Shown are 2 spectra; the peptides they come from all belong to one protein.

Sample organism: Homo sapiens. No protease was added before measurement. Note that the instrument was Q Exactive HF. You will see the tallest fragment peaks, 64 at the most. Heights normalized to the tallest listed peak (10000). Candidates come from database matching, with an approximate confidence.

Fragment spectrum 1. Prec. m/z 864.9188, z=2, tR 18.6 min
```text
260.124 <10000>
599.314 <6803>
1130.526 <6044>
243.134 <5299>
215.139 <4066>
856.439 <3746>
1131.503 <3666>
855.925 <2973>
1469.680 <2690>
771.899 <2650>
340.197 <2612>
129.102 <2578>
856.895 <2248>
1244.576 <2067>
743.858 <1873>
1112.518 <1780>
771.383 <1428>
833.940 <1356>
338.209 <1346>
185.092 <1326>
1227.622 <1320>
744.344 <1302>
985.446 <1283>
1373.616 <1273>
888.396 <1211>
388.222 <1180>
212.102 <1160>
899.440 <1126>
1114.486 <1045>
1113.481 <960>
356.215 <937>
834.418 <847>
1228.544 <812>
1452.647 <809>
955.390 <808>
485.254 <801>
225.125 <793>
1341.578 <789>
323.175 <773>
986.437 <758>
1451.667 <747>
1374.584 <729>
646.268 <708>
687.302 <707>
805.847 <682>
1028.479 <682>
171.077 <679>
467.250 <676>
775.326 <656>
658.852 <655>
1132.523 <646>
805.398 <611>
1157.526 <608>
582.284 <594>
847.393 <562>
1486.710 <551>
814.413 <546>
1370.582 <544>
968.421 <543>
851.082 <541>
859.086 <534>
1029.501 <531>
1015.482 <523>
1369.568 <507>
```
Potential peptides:
  EILESEEKGDPNKPSG (99%)
Identified fragments: 260.124 -> y3 | 599.314 -> y6 | 1130.526 -> b10 | 243.134 -> b2 | 215.139 -> a2 | 855.925 -> precursor-H2O²⁺ | 1469.680 -> y14-NH3 | 340.197 -> int(PNK) | 1244.576 -> y12 | 743.858 -> y14²⁺ | 1112.518 -> b10-H2O | 338.209 -> b3-H2O | 185.092 -> int(PS) | 1373.616 -> y13 | 388.222 -> y4 | 212.102 -> int(PN) | 1114.486 -> b10-NH3 isotope | 1113.481 -> b10-NH3 | 356.215 -> b3 | 485.254 -> b4 | 225.125 -> b2-H2O | 687.302 -> y13²⁺ | 467.250 -> b4-H2O | 1157.526 -> y11 | 582.284 -> y6-NH3 | 1486.710 -> y14 | 1015.482 -> b9

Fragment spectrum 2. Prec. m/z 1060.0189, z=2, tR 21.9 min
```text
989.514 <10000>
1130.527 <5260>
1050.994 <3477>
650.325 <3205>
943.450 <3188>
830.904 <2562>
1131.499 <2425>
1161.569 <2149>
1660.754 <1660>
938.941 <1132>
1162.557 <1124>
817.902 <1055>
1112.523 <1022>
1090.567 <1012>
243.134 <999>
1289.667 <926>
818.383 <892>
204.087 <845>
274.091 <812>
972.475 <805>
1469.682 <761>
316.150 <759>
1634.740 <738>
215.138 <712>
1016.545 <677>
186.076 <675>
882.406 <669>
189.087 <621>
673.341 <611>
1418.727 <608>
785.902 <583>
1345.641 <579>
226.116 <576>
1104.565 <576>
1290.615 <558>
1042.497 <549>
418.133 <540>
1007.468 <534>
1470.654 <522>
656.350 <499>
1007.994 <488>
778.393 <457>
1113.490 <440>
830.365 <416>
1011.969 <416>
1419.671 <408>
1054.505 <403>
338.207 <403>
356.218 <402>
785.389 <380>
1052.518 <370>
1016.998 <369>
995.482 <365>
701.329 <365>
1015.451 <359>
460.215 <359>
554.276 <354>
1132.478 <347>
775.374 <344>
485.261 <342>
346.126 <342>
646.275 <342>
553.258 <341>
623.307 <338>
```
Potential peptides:
  EILESEEKGDPNKPSGFRS (99%)
Identified fragments: 989.514 -> y9 | 1130.527 -> b10 | 1050.994 -> precursor-H2O²⁺ | 650.325 -> y6 | 1161.569 -> y11 | 938.941 -> y17²⁺ | 817.902 -> y15²⁺ | 1112.523 -> b10-H2O | 243.134 -> b2 | 1289.667 -> y12 | 818.383 -> b15-H2O²⁺ | 972.475 -> y9-NH3 | 215.138 -> a2 | 882.406 -> y16²⁺ | 673.341 -> a6 | 1418.727 -> y13 | 1113.490 -> b10-NH3 | 830.365 -> b7 | 338.207 -> b3-H2O | 356.218 -> b3 | 995.482 -> y18²⁺ | 701.329 -> b6 | 554.276 -> b5-H2O | 775.374 -> b14-NH3²⁺ | 485.261 -> b4 | 346.126 -> int(ESE)

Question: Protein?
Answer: PDZ and LIM domain protein 1 (PDLIM1, O00151).

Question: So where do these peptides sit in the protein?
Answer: EILESEEKGDPNKPSG (221-236), EILESEEKGDPNKPSGFRS (221-239).

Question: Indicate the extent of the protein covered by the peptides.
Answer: Coverage 6% (19/329 residues).